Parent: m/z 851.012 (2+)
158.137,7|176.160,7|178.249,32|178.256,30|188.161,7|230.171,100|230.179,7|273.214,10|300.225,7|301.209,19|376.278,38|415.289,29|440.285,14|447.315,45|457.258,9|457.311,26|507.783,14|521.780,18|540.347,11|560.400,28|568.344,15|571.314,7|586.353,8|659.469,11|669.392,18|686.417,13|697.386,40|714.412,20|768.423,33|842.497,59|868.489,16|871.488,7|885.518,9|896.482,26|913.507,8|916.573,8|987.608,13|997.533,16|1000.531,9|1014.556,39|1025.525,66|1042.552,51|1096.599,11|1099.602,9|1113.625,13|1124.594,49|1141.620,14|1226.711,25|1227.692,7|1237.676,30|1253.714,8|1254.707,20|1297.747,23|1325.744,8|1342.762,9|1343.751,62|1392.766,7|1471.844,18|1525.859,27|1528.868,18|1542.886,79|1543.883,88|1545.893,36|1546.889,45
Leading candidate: (+229.16)-ARQEAQEVIAK(+229.16) (0.99)
PTMs: a TMT 6/10/11-plex tag on the N-terminus and a TMT 6/10/11-plex tag on K11
Monoisotopic mass: 1699.9987 Da
Intensity explained: 59%
Backbone bonds with an ion: 9 of 10
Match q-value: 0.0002
Source protein: ATP synthase subunit b (atpF, Q24MN7)
Position in protein: 71-81
Taxon: Desulfitobacterium hafniense
Peak assignments:
230.171  whole tag
273.214  a1
301.209  b1
376.278  y1
440.285  b2-NH3
447.315  y2
457.258  b6 2+
457.311  b2
521.780  b7 2+
560.400  y3
568.344  b3-NH3
571.314  b8 2+
659.469  y4
686.417  a4
697.386  b4-NH3
714.412  b4
768.423  b5-NH3
842.497  prec-NH3 2+
885.518  a6
896.482  b6-NH3
913.507  b6
916.573  y6
987.608  y7
1014.556  a7
1025.525  b7-NH3
1042.552  b7
1113.625  a8
1124.594  b8-NH3
1141.620  b8
1226.711  y9-H2O
1227.692  y9-NH3
1237.676  b9-NH3
1254.707  b9
1297.747  a10
1325.744  b10

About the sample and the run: Taxonomy: Desulfitobacterium hafniense DCB-2. The sample: strain: DCB-2; material: cells; extract: OFF-Gel peptide fraction; fraction: 07. Proteins were subjected to digestion with trypsin. The mass spectrometer used was Orbitrap Fusion Lumos, with HCD as the fragmentation method.